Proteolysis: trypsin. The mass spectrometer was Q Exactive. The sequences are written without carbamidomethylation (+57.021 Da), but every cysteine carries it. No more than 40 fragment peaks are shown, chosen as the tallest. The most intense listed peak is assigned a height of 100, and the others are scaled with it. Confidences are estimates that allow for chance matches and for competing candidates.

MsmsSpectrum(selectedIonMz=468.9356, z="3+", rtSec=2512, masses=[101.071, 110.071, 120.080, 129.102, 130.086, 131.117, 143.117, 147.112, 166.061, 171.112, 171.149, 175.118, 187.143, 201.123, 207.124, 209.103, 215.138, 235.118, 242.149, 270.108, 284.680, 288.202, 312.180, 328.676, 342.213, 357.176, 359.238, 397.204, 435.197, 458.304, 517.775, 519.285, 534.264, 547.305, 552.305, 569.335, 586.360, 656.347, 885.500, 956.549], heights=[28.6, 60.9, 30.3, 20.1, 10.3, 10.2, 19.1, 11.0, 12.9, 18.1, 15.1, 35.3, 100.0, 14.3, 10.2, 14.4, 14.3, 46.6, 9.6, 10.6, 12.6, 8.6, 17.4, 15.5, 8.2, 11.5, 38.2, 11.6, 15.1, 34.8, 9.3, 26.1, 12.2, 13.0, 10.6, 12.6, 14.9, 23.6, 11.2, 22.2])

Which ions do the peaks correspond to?
y1 175.118; y2 288.202; y3 359.238; y4 458.304; y5 586.360; y8 885.500; y9 956.549; y10++ 547.305; b2 215.138; y3-NH3 342.213; y5-NH3 569.335; a2 187.143; internal VA-CO 143.117; internal VA 171.112; internal PH-CO 207.124; internal HA 209.103; internal PH 235.118; internal PHAE 435.197; internal PHAEV 534.264; imm. Q 101.071; imm. H 110.071

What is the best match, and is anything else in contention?
TLPHAEVAQVALR (99%)

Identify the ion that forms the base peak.
The identity of the m/z 187.143 peak is a2: the first 2 residues (TL), charge 1+, minus CO.